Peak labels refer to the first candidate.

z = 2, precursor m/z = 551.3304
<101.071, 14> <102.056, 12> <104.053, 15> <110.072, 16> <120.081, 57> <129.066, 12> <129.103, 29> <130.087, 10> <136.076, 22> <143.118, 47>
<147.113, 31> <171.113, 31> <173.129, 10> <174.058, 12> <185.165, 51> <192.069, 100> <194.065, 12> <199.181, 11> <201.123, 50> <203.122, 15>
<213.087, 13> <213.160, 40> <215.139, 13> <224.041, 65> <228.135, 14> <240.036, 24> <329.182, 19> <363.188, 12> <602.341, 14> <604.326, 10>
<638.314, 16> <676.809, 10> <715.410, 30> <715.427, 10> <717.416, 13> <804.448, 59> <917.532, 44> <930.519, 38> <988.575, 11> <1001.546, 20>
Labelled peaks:
ion	m/z
y7	804.448
y8	917.532
y1	147.113
y1-H2O	129.103
imm(Q)	101.071
y6	717.416
y3	363.188
imm(E)	102.056
y9	988.575
y5	604.326
y1-NH3	130.087
Peptide call: LAISLQISEK (prob. 99%)
Elemental formula: C49H88N12O16 | Monoisotopic mass: 1100.6441 Da | Explained intensity: 24% | Source protein: Uncharacterized protein YojF (yojF, O31858) | Residues: 103-112 | Organism: Bacillus subtilis

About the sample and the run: In terms of species, the sample is from Bacillus subtilis subsp. subtilis str. 168. The sample: strain: 168. The proteins underwent trypsin digestion. The mass spectrometer was Q Exactive.